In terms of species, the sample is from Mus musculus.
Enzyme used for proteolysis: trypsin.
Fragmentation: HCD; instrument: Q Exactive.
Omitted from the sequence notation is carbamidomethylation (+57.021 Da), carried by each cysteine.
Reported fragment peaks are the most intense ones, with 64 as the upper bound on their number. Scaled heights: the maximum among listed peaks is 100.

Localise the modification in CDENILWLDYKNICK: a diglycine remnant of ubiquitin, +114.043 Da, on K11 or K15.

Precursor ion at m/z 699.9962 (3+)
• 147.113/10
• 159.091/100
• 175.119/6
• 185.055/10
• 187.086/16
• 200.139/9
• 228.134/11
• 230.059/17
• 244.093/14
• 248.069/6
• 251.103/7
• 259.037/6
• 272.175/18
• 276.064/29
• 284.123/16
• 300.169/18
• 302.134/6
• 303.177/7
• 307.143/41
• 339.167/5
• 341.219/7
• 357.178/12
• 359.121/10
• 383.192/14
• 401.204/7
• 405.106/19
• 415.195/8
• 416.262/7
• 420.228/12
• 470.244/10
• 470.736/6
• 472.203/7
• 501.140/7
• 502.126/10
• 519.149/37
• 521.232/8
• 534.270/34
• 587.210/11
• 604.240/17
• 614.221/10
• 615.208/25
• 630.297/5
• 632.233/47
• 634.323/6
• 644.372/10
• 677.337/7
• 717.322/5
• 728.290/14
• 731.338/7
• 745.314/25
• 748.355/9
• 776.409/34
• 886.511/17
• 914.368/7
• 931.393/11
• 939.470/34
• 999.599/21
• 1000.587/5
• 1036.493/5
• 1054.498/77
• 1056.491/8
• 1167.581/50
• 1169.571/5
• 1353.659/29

Assigned site K11: CDENILWLDYK(+114.04)NICK. Agreement with y1 at 147.113, y2 at 307.143 and y3 at 420.228 is found for K11 but not for K15.

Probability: 99%
Ions assigned:
- imm W, 159.091
- y7, 1054.498
- y8, 1167.581
- b5, 632.233
- y2, 307.143
- b4, 519.149
- y6, 939.470
- y5, 776.409
- y4, 534.270
- b2, 276.064
- y9, 1353.659
- b5-17, 615.208
- b6, 745.314
- b3, 405.106
- int LW, 300.169
- int LW-28, 272.175
- a5, 604.240
- int EN, 244.093
- b6-17, 728.290
- y3, 420.228
- int ENI, 357.178
- b7, 931.393
- int NI, 228.134
- int DEN, 359.121
- y1, 147.113
- b4-17, 502.126
- b5-18, 614.221
- y6^2+, 470.244
- int NI-28, 200.139
- int DYK(+114.04), 521.232
- int WLD, 415.195
- b7-17, 914.368
- int DENI, 472.203
- y9^2+, 677.337
- int NIL, 341.219
- b4-18, 501.140
- a2, 248.069
- int ENI-18, 339.167
- y7-18, 1036.493
- a6, 717.322
- int K(+114.04)NIC, 630.297